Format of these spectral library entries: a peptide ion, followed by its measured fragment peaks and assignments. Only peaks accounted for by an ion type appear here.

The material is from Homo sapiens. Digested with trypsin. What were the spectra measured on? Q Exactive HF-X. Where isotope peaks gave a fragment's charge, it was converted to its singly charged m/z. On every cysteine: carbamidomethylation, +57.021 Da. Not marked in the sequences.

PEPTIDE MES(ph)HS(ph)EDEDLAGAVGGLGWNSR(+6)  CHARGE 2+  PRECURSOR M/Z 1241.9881
382.214, 117 "y3"
467.172, 95 "b4-H3PO4"
625.315, 355 "y5"
795.421, 208 "y7"
852.442, 999 "y8"
878.237, 110 "b7-H3PO4"
951.510, 450 "y9"
979.462, 151 "y19-H3PO4++"
1022.551, 203 "y10"
1079.569, 868 "y11"
1122.305, 221 "b9-H3PO4"
1150.607, 661 "y12"
1193.006, 409 "parent-H3PO4++"
1235.391, 166 "b10-H3PO4"
1263.692, 570 "y13"
1306.426, 207 "b11-H3PO4"
1378.723, 265 "y14"
1489.739, 92 "y15-H2O"
1507.760, 306 "y15"
1533.556, 102 "b14-H3PO4"
1534.546, 108 "b14-H3PO4 M+1"
1622.789, 245 "y16"
1751.832, 136 "y17"
1820.862, 194 "y18-H3PO4"
2055.888, 245 "y19"
2124.904, 306 "y20-H3PO4"
Assignment confidence: 99%

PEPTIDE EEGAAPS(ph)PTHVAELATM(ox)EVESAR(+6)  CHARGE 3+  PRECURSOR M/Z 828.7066
231.098, 295 "a2"
241.082, 379 "b2-H2O"
298.104, 565 "b3-H2O"
300.155, 999 "int(VAE)"
369.141, 996 "b4-H2O"
440.176, 222 "b5-H2O"
468.251, 384 "y4"
567.321, 313 "y5"
696.364, 547 "y6"
779.399, 233 "y7-CH4SO"
843.400, 365 "y7"
880.450, 470 "y8-CH4SO"
944.446, 844 "y8"
951.486, 405 "y9-CH4SO"
964.981, 357 "y18-H3PO4++"
965.477, 751 "y18-H3PO4++ M+1"
1113.527, 295 "y21++"
1128.570, 335 "y10"
1264.651, 299 "y12-CH4SO"
1328.650, 594 "y12"
1762.872, 335 "y16"
1831.899, 227 "y17-H3PO4"
Assignment confidence: 95%

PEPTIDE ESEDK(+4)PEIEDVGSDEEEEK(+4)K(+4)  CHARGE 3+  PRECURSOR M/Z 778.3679
217.083, 45 "b2"
245.077, 77 "int(ED)"
283.258, 63 "y2"
584.257, 72 "int(PEIED)"
670.388, 52 "y5"
799.426, 57 "y6"
801.359, 175 "b7-H2O"
819.368, 57 "b7"
914.449, 272 "y7"
932.445, 54 "b8"
1001.490, 218 "y8"
1040.500, 51 "y9-H2O"
1043.483, 57 "b9-H2O"
1058.511, 999 "y9"
1157.571, 71 "y10"
1158.517, 304 "b10-H2O"
1176.522, 290 "b10"
1272.608, 166 "y11"
1401.636, 52 "y12"
1740.826, 204 "y15"
1872.945, 58 "y16"
2333.100, 66 "parent"
Assignment confidence: 99%